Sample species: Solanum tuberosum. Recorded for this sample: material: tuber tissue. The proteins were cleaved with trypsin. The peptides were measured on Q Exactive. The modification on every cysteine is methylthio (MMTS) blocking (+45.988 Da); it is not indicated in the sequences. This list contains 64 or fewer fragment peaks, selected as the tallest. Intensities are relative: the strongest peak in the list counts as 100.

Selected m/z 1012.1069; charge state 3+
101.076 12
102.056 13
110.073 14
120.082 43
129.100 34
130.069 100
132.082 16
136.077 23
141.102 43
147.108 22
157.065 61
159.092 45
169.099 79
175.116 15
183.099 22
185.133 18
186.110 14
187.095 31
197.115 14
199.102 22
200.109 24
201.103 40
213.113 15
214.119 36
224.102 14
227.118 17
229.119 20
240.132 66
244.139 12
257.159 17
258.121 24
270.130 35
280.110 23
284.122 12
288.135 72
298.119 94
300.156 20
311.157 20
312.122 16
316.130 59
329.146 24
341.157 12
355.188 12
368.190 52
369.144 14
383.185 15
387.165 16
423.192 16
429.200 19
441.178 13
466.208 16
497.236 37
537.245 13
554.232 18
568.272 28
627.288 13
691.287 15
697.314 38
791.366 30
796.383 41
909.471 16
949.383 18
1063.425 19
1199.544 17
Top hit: EWAPAAQEAEVIGDFNGWNGSNHMM[Oxidation]EK (prob. 75%) / EWAPAAQEAEVIGDFNGWNGSNHM[Oxidation]MEK (prob. 15%)
Positional isomers that this scan does not fully resolve.
Neutral mass: 3033.299 Da
Peak labels (best match): y2-NH3++ (130.069) | b2-H2O (298.119) | a2 (288.135) | int. APA (240.132) | b2 (316.130) | int. PAAQ (368.190) | Imm-W (159.092) | Imm-F (120.082) | int. PAAQE (497.236) | int. PAAQEA (568.272) | int. AQE (329.146) | int. AEV (300.156) | y9 (1063.425) | int. EAEV (429.200) | y4 (554.232) | y8 (949.383) | b3 (387.165) | b4-H2O (466.208) | y3 (423.192) | y5 (691.287) | Imm-H (110.073) | y5-CH4SO (627.288) | b5-H2O (537.245) | a1 (102.056)